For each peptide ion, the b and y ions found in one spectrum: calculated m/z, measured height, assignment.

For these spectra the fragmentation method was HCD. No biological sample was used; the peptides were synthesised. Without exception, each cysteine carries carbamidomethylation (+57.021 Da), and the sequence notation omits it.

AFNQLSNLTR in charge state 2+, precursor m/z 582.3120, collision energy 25
#1 175.119 80 (y1)
#2 219.113 260 (b2)
#3 276.167 170 (y2)
#4 333.156 130 (b3)
#5 389.251 60 (y3)
#6 416.238 30 (y7++)
#7 461.214 180 (b4)
#8 473.259 340 (y8++)
#9 503.294 150 (y4)
#10 546.793 90 (y9++)
#11 574.298 210 (b5)
#12 590.326 1000 (y5)
#13 661.330 20 (b6)
#14 703.410 700 (y6)
#15 831.468 310 (y7)
#16 888.457 20 (b8)
#17 945.511 480 (y8)

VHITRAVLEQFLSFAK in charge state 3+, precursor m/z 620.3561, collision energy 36
#1 147.113 420 (y1)
#2 183.113 20 (y3++)
#3 218.150 450 (y2)
#4 237.135 1000 (b2)
#5 304.187 30 (b5++)
#6 339.706 190 (b6++)
#7 350.219 150 (b3)
#8 365.218 260 (y3)
#9 389.240 110 (b7++)
#10 445.782 60 (b8++)
#11 452.250 340 (y4)
#12 510.303 130 (b9++)
#13 565.334 210 (y5)
#14 574.333 370 (b10++)
#15 607.367 30 (b5)
#16 647.867 100 (b11++)
#17 678.405 160 (b6)
#18 712.403 180 (y6)
#19 755.425 280 (y13++)
#20 777.473 100 (b7)
#21 811.967 640 (y14++)
#22 840.461 80 (y7)
#23 880.496 60 (y15++)
#24 890.557 100 (b8)
#25 969.504 110 (y8)
#26 1019.600 150 (b9)
#27 1082.588 70 (y9)
#28 1147.658 110 (b10)

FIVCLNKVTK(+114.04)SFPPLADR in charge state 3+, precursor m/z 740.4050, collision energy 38
#1 175.119 410 (y1)
#2 181.095 70 (y3++)
#3 261.160 430 (b2)
#4 334.690 140 (y6++)
#5 474.267 30 (y4)
#6 520.259 50 (b4)
#7 538.302 30 (b9++)
#8 571.320 380 (y5)
#9 668.373 1000 (y6)
#10 793.936 50 (y13++)
#11 815.441 200 (y7)
#12 902.473 350 (y8)
#13 930.493 50 (y15++)
#14 974.549 50 (b8)
#15 1144.611 110 (y9)
#16 1245.659 270 (y10)
#17 1344.727 170 (y11)

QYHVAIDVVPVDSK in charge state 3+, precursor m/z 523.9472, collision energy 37
#1 147.113 150 (y1)
#2 234.145 380 (y2)
#3 273.150 160 (y5++)
#4 349.172 420 (y3)
#5 414.206 30 (b7++)
#6 429.188 330 (b3)
#7 448.240 110 (y4)
#8 528.257 180 (b4)
#9 545.293 1000 (y5)
#10 599.294 160 (b5)
#11 644.361 110 (y6)
#12 712.378 30 (b6)
#13 827.405 360 (b7)
#14 926.473 100 (b8)

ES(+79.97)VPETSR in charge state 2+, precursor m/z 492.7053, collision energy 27
#1 175.119 10 (y1)
#2 262.151 20 (y2)
#3 295.151 1000 (y5++)
#4 297.048 20 (b2)
#5 363.199 60 (y3)
#6 396.117 10 (b3)
#7 492.241 120 (y4)
#8 589.294 740 (y5)
#9 688.362 30 (y6)

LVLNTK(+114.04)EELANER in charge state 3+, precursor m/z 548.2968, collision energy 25
#1 175.119 30 (y1)
#2 213.160 320 (b2)
#3 245.124 10 (y4++)
#4 301.666 20 (y5++)
#5 304.162 20 (y2)
#6 326.244 40 (b3)
#7 418.204 100 (y3)
#8 440.287 10 (b4)
#9 489.242 260 (y4)
#10 541.334 10 (b5)
#11 551.778 70 (y8++)
#12 577.824 10 (b9++)
#13 602.302 270 (y9++)
#14 659.323 190 (y10++)
#15 715.865 1000 (y11++)
#16 731.368 110 (y6)
#17 765.400 160 (y12++)
#18 860.411 140 (y7)
#19 912.515 20 (b7)
#20 1041.557 30 (b8)
#21 1102.549 30 (y8)

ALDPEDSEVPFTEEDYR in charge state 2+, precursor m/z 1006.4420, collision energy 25
#1 175.119 10 (y1)
#2 185.128 30 (b2)
#3 300.155 40 (b3)
#4 338.182 80 (y2)
#5 453.209 20 (y3)
#6 526.251 20 (b5)
#7 582.252 30 (y4)
#8 641.278 40 (b6)
#9 711.294 40 (y5)
#10 728.310 50 (b7)
#11 812.342 50 (y6)
#12 856.868 470 (y14++)
#13 857.352 340 (b8)
#14 914.381 60 (y15++)
#15 956.421 310 (b9)
#16 959.411 20 (y7)
#17 1056.463 1000 (y8)
#18 1155.532 130 (y9)
#19 1284.574 50 (y10)
#20 1371.606 60 (y11)
#21 1486.633 40 (y12)
#22 1712.729 30 (y14)

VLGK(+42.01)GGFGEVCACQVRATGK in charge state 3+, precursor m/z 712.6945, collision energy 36
#1 147.113 440 (y1)
#2 204.134 90 (y2)
#3 213.160 350 (b2)
#4 305.182 70 (y3)
#5 460.243 100 (y8++)
#6 532.320 280 (y5)
#7 575.776 230 (y10++)
#8 625.311 290 (y11++)
#9 631.389 100 (y6)
#10 718.343 240 (y13++)
#11 759.447 100 (y7)
#12 820.388 230 (y15++)
#13 848.898 390 (y16++)
#14 919.478 650 (y8)
#15 962.462 130 (y18++)
#16 990.515 570 (y9)
#17 1150.546 1000 (y10)
#18 1249.614 330 (y11)
#19 1435.678 120 (y13)
#20 1696.789 80 (y16)

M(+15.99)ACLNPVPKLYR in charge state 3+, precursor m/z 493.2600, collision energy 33
#1 175.119 80 (y1)
#2 219.080 40 (b2)
#3 338.182 30 (y2)
#4 338.711 140 (y5++)
#5 379.110 70 (b3)
#6 436.771 70 (y7++)
#7 451.266 60 (y3)
#8 492.194 30 (b4)
#9 493.793 140 (y8++)
#10 550.335 40 (y9++)
#11 579.361 40 (y4)
#12 606.237 220 (b5)
#13 630.350 60 (y10++)
#14 665.869 30 (y11++)
#15 676.414 1000 (y5)
#16 703.290 20 (b6)
#17 775.482 20 (y6)
#18 872.535 150 (y7)
#19 986.578 50 (y8)

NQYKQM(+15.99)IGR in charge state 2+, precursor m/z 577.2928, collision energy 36
#1 175.119 188 (y1)
#2 232.140 337 (y2)
#3 243.109 1000 (b2)
#4 345.224 188 (y3)
#5 374.710 137 (y6++)
#6 406.172 213 (b3)
#7 456.242 238 (y7++)
#8 492.260 288 (y4)
#9 520.271 62 (y8++)
#10 534.267 25 (b4)
#11 620.318 612 (y5)
#12 662.326 62 (b5)
#13 748.413 475 (y6)
#14 809.361 12 (b6)
#15 911.477 525 (y7)

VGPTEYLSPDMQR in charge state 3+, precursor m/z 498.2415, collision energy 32
#1 157.097 600 (b2)
#2 175.119 300 (y1)
#3 254.150 50 (b3)
#4 303.178 225 (y2)
#5 323.652 250 (y5++)
#6 355.198 25 (b4)
#7 434.218 975 (y3)
#8 484.240 25 (b5)
#9 549.245 1000 (y4)
#10 646.298 350 (y5)
#11 647.304 175 (b6)
#12 668.814 50 (y11++)
#13 697.324 25 (y12++)
#14 733.330 300 (y6)
#15 846.414 325 (y7)
#16 847.420 125 (b8)
#17 1009.477 325 (y8)
#18 1138.520 125 (y9)
#19 1239.567 125 (y10)

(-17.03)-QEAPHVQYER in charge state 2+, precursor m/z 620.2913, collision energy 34
#1 175.119 320 (y1)
#2 241.082 80 (b2)
#3 304.162 80 (y2)
#4 312.119 40 (b3)
#5 409.172 20 (b4)
#6 416.209 620 (y6++)
#7 464.735 1000 (y7++)
#8 467.225 260 (y3)
#9 500.254 110 (y8++)
#10 546.231 570 (b5)
#11 595.283 820 (y4)
#12 645.299 180 (b6)
#13 694.352 880 (y5)
#14 773.358 120 (b7)
#15 831.411 370 (y6)
#16 928.464 200 (y7)
#17 936.421 40 (b8)
#18 999.501 20 (y8)
#19 1065.464 40 (b9)

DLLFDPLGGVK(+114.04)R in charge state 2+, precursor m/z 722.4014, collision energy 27
#1 175.119 40 (y1)
#2 229.118 400 (b2)
#3 342.202 480 (b3)
#4 417.257 40 (y2)
#5 420.756 200 (y7++)
#6 478.270 70 (y8++)
#7 489.271 90 (b4)
#8 516.325 20 (y3)
#9 551.804 120 (y9++)
#10 573.347 60 (y4)
#11 604.298 110 (b5)
#12 608.346 150 (y10++)
#13 630.368 180 (y5)
#14 664.888 20 (y11++)
#15 701.350 10 (b6)
#16 743.452 50 (y6)
#17 814.435 30 (b7)
#18 840.505 1000 (y7)
#19 871.456 20 (b8)
#20 955.532 520 (y8)
#21 1027.546 10 (b10)
#22 1102.600 370 (y9)
#23 1215.684 40 (y10)
#24 1269.684 20 (b11)

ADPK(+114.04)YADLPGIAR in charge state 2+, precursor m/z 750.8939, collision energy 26
#1 246.156 20 (y2)
#2 513.314 70 (y5)
#3 526.262 30 (b4)
#4 626.398 50 (y6)
#5 657.862 1000 (y11++)
#6 689.325 40 (b5)
#7 715.375 20 (y12++)
#8 741.425 40 (y7)
#9 760.362 10 (b6)
#10 812.462 80 (y8)
#11 975.526 120 (y9)
#12 988.473 20 (b8)
#13 1217.664 10 (y10)